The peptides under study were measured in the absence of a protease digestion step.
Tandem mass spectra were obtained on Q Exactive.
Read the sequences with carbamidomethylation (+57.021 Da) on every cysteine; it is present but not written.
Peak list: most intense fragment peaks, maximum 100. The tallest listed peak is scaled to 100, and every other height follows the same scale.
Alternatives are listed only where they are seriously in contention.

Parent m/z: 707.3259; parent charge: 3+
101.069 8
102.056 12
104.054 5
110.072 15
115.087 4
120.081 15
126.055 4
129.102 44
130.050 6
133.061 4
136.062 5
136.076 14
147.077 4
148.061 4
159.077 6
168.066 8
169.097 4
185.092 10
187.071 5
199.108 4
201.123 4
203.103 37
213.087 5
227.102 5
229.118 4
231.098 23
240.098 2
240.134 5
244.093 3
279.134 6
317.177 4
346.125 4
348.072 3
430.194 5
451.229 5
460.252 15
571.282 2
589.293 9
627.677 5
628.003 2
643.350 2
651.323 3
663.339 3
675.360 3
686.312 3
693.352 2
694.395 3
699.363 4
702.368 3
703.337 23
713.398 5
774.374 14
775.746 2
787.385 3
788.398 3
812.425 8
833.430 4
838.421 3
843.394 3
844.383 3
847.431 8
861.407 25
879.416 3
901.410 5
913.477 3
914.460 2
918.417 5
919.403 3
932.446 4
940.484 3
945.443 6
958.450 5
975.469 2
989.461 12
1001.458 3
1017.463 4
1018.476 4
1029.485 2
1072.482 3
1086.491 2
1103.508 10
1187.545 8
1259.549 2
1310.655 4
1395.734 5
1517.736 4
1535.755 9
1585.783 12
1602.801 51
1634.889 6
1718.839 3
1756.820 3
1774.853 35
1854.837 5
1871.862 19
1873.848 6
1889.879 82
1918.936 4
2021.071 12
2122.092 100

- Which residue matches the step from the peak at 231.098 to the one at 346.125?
  Gap 115.027: aspartate (D), residue mass 115.027.

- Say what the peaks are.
  - y1 +E, 148.061
- y4 +GRV, 460.252
- y5 +E, 589.293
- y6 +N, 703.337
- y7 +A, 774.374
- y8 +S, 861.407
- y9 +A, 932.446
- y10 +G, 989.461
- y11 +N, 1103.508
- y15, 1602.801
- y17 +GD, 1774.853
- y18 +D, 1889.879
- y18^2, 945.443
- b2 +TE, 231.098
- b3 +D, 346.125
- b9, 1017.463
- b18, 1873.848
- y1-H2O, 130.050
- y2-H2O, 229.118
- y5-H2O, 571.282
- y6-NH3, 686.312
- y8-H2O, 843.394
- y8-NH3, 844.383
- y11-NH3, 1086.491
- y15-NH3, 1585.783
- y17-NH3^2, 879.416
- y18-H2O, 1871.862
- y19-NH3^2, 1001.458
- b2-H2O, 213.087
- a2, 203.103
- int AS, 159.077
- int EG, 187.071
- int NE, 244.093
- imm. E, 102.056
- imm. M, 104.054

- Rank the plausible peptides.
  TEDGDMRLVNGASANEGRVE
Estimated confidence: 99%

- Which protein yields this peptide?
  Galectin-3-binding protein (Lgals3bp, Q07797), residues 19 to 38.

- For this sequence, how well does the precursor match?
  Referenced to the computed m/z of 707.3273, the error is -2.0 ppm.

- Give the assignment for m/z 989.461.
  The peak at m/z 989.461 is assigned to y10, which represents the last 10 residues (GASANEGRVE), charge 1+.

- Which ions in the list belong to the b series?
  b2, b3, b9 and b18.